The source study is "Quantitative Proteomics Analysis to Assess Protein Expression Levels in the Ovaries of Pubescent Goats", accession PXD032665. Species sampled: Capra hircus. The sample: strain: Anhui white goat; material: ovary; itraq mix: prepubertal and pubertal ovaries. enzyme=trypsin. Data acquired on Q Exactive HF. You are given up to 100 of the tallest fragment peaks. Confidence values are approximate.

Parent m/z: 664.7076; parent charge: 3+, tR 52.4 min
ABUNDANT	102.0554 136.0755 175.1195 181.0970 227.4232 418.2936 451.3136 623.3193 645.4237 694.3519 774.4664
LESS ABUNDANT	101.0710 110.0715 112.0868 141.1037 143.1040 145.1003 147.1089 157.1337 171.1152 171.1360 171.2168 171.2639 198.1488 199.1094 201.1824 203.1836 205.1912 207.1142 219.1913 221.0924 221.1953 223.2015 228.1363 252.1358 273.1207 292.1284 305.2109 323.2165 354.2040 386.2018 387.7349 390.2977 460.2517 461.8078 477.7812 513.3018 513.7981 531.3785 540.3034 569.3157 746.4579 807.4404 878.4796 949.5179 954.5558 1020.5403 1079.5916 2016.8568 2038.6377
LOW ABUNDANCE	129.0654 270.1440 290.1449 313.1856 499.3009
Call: [iTRAQ8plex]-IINEPTAAAIAYGLDR
Confidence: 99%
Other possibilities: none
Modified residues: an iTRAQ 8-plex tag on the N-terminus | Formula: C82[13C]7H146N23[15N]O27 | Calculated monoisotopic mass: 1991.0994 Da | Bonds covered: 13 of 15 | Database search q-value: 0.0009 | Precursor neutral mass: 1991.101 Da | Order not fixed by the main ion series: P5-T6, G13-L14
Identified fragments:
ion	m/z
b1	418.2936
b4	774.4664
y1	175.1195
y6	694.3519
b3	645.4237
Y immonium	136.0755
y5	623.3193
int(PT-H2O)	181.0970
E immonium	102.0554
y8	878.4796
b2	531.3785
y7	807.4404
y4	460.2517
tag ion	305.2109
int(AYG)	292.1284
y9	949.5179
y2-NH3	273.1207
y3-NH3	386.2018
a1	390.2977
int(PTA-H2O)	252.1358
b6-H2O	954.5558
int(PT)	199.1094
int(IN)	228.1363
int(YG)	221.0924
y10	1020.5403
R-NH3 immonium	112.0868
y2	290.1449
int(PTA)	270.1440